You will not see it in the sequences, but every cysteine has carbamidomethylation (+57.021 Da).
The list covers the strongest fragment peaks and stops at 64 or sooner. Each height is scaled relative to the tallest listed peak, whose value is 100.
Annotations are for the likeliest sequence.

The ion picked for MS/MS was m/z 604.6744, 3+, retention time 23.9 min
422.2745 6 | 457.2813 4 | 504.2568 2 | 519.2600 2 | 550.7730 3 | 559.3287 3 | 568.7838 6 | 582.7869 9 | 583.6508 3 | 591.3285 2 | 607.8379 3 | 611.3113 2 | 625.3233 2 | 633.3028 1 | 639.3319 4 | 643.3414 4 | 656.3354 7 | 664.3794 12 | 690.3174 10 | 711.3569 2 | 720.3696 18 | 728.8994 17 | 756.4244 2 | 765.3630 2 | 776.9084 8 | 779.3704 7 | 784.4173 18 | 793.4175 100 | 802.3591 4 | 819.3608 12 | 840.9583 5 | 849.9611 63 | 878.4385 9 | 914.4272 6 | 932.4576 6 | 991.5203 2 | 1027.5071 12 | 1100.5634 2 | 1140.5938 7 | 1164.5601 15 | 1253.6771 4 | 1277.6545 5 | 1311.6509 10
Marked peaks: y3 +FKK at 422.27, y4 +H at 559.33, y9++ at 607.84, y10++ +I at 664.38, y11++ +E at 728.90, y12++ +E at 793.42, y13++ +I at 849.96, b9 at 1140.59, b10 +L at 1253.68, y12-H2O++ at 784.42, y13-H2O++ at 840.96
Suggested sequence: IIEEIRQEELHFKK (99%)
Calculated monoisotopic mass: 1810.9941 Da; Backbone bonds with an ion: 8 of 13; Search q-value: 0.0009; Precursor neutral mass: 1811.001 Da; Residues the ladder does not order: R6-E9, F12-K14

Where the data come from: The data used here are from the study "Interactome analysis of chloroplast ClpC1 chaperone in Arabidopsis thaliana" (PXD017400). In terms of species, the sample is from Arabidopsis thaliana. Recorded for this sample: material: rosette leaf, StrepTactin affinity eluate. Digestion of the proteins employed trypsin. Spectra were acquired on Q Exactive.